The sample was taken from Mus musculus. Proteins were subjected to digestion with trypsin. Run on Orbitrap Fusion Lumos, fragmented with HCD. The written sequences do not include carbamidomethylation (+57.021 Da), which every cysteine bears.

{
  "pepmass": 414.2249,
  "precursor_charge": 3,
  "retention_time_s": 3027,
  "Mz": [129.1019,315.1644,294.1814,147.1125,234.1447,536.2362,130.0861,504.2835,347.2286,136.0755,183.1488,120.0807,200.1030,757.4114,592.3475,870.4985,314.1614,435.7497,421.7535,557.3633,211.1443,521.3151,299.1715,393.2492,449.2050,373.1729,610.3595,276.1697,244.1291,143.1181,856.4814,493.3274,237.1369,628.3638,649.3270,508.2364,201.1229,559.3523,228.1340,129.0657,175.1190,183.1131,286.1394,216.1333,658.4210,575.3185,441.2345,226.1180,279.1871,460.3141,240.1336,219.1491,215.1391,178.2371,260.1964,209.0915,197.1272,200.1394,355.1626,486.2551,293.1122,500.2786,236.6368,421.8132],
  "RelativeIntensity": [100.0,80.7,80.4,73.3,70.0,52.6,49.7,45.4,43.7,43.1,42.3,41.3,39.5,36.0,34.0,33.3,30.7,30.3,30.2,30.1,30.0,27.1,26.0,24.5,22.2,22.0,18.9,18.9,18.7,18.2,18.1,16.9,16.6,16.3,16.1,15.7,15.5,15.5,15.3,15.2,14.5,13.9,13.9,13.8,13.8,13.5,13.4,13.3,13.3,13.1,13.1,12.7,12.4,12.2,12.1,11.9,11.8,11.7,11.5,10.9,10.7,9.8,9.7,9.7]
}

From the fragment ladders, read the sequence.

The precursor ion (m/z 414.2249, charge 3+) has a neutral mass of 1239.653 Da.

With water plus a proton (19.018) as the starting point, the y ladder from the C-terminus reads:
y1 147.1125: +128.0947 = K
y2 294.1814: +147.0689 = F
y3 393.2492: +99.0678 = V
y4 521.3151: +128.0659 = Q
y5 592.3475: +71.0324 = A
Remainder from the last y ion to MH+: 648.31 = a gap (residues unknown)

The b ions, taken from the N-terminus, build up from a proton (1.007):
b2 244.1291: +243.1218 = possibly D + K, or R + S
b3 373.1729: +129.0438 = E
b4 536.2362: +163.0633 = Y
b5 649.3270: +113.0908 = L/I

That gives [243.1218]EYLAQVFK; these steps do not settle the rest. Any L could be I.

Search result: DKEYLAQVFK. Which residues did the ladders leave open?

- DK: calculated 243.122, observed 243.1218
Its calculated mass is 1239.650 Da, and the precursor gives 1239.653.

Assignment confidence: firm, 99%
Peak annotations: 129.1019 -> y1-18 | 294.1814 -> y2 | 147.1125 -> y1 | 536.2362 -> b4 | 130.0861 -> y1-17 | 504.2835 -> y4-17 | 136.0755 -> Imm-Y | 120.0807 -> Imm-F | 592.3475 -> y5 | 521.3151 -> y4 | 299.1715 -> int(AQV) | 393.2492 -> y3 | 373.1729 -> b3 | 276.1697 -> y2-18 | 244.1291 -> b2 | 649.3270 -> b5 | 216.1333 -> a2 | 575.3185 -> y5-17 | 226.1180 -> b2-18 | 197.1272 -> y3^2 | 355.1626 -> b3-18